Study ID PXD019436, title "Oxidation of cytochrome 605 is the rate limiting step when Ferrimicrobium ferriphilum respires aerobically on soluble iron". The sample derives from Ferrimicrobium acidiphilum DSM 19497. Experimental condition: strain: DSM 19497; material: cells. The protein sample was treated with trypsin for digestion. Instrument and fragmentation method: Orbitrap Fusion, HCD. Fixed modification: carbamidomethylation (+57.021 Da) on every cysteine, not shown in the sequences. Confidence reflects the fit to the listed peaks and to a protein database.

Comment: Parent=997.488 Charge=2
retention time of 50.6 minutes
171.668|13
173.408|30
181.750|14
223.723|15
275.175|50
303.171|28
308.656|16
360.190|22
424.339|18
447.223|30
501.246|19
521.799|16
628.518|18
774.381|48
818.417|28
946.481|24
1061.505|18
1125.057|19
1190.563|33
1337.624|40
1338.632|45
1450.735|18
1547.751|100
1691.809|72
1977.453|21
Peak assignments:
501.246  y3
818.417  y6
946.481  y7
1061.505  y8
1190.563  y9
1337.624  y10
1547.751  y12
774.381  y12²⁺
1691.809  y14
303.171  b2
360.190  b3
447.223  b4
275.175  a2
1338.632  y10 iso1
Shortlist:
1. [+26.0157]-IYGSPLFEDQGFLYYR - medium, 80%
Measured neutral mass: 1992.961 Da